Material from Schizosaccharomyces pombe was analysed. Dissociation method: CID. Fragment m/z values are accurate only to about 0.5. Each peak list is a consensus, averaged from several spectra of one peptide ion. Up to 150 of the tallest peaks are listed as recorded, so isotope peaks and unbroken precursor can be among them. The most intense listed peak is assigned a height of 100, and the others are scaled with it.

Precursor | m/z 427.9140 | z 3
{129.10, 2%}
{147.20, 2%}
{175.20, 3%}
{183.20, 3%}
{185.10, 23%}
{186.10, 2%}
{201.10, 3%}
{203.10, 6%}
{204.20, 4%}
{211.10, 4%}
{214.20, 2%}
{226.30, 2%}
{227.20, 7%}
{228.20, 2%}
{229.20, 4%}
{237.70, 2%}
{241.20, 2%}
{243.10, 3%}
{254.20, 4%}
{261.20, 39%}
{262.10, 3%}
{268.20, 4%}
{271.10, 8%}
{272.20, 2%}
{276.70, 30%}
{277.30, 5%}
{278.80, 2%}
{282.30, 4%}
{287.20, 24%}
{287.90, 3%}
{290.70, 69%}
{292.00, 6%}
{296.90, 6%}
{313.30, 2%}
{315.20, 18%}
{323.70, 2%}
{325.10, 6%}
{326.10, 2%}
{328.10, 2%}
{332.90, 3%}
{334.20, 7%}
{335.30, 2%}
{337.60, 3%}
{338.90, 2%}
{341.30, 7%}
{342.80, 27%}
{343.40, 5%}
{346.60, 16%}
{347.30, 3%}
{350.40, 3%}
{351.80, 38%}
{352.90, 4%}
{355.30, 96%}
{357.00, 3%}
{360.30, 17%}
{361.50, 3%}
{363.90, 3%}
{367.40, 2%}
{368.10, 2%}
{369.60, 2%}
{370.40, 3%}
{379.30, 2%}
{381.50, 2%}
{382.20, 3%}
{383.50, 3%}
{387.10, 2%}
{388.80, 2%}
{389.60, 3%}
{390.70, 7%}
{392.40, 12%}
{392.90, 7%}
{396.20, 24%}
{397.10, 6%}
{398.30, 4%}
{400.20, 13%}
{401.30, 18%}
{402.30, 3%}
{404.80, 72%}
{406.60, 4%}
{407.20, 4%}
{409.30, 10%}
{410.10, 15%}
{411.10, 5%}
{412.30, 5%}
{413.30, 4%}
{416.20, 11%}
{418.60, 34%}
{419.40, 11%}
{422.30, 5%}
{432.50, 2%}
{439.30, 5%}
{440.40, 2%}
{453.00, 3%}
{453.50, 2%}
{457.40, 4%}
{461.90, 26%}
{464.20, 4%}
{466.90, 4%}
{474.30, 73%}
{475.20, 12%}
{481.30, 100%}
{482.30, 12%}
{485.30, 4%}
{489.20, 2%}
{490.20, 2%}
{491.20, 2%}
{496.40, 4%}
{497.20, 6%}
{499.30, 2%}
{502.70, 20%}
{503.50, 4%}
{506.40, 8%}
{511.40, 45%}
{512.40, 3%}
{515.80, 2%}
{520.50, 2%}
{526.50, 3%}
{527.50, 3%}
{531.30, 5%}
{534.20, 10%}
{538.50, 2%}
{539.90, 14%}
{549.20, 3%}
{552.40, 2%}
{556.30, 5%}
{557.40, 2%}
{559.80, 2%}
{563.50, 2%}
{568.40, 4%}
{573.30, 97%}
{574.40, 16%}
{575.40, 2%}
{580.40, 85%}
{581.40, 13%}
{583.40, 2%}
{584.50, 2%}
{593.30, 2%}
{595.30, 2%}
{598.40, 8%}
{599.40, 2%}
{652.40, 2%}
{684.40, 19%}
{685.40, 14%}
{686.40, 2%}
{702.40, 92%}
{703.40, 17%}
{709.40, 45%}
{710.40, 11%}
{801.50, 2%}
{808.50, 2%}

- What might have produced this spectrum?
  NRPLVEVNVGGK [99%]

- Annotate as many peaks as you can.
  481.30 b4, 573.30 y6, 355.30 b6²⁺, 702.40 y7, 580.40 b5, 474.30 y5, 404.80 b7²⁺, 290.70 b5²⁺, 511.40 b9²⁺, 709.40 b6, 261.20 y3, 351.80 y7²⁺, 342.80 y7-H2O²⁺, 461.90 b8²⁺, 287.20 y6²⁺, 185.10 b3²⁺, 684.40 y7-H2O, 401.30 y8²⁺, 360.30 y4, 703.40 y7 13C, 574.40 y6 13C, 539.90 b10²⁺, 581.40 b5 13C, 392.40 y8-H2O²⁺, 482.30 b4 13C, 475.20 y5 13C, 710.40 b6 13C, 271.10 b2, 808.50 b7, 801.50 y8

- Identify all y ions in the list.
  y3, y4, y5, y6, y7 and y8.

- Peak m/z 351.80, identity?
  It is y7²⁺ at m/z 351.80: the last 7 residues (EVNVGGK), charge 2+.

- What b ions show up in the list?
  b2, b3, b4, b5, b6, b7, b8, b9 and b10.